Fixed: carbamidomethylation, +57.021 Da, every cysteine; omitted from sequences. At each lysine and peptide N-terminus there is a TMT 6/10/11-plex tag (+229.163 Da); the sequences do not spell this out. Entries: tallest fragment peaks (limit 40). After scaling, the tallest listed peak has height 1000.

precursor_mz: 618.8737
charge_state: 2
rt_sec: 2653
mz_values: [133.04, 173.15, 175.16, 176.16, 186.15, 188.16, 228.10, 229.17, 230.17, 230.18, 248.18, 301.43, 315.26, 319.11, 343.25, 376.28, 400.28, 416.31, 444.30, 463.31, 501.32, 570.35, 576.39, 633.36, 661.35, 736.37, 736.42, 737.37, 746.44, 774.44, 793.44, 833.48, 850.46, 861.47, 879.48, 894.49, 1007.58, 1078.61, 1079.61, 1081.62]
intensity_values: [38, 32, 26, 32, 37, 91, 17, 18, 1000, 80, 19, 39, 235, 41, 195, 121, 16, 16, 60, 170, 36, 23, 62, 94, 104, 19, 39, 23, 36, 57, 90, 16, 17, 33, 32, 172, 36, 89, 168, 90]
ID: ITGCLSK
Assignment confidence: almost certain
Competing matches: none
Modifications: only the fixed ones | Mass error: +1.2 ppm | Explained intensity: 74% | Bonds covered: 6 of 6 | From protein: Dedicator of cytokinesis protein 4 (Dock4, P59764) | Neutral mass: 1235.733 Da
Fragment assignments: 133.04 imm C(cam); 230.17 tag ion; 315.26 a1; 319.11 int(TGC); 343.25 b1; 376.28 y1; 416.31 a2; 444.30 b2; 463.31 y2; 501.32 b3; 576.39 y3; 633.36 a4; 661.35 b4; 736.42 y4; 746.44 a5; 774.44 b5; 793.44 y5; 833.48 a6; 861.47 b6; 894.49 y6

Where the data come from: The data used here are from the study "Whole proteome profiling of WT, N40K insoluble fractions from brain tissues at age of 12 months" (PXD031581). This sample is of Mus musculus origin. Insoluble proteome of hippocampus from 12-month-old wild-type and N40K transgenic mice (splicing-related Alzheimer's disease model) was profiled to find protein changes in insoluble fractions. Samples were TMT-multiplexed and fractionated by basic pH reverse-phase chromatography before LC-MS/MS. Sample details: run type: fraction series; material: hippocampus; time: 12 months of age; extract: RIPA-insoluble fraction (8 M urea, 2% SDS); tmt mix: wild type and N40K transgenic; fraction: 25. Digestion protease: trypsin. Setup: Q Exactive HF, HCD.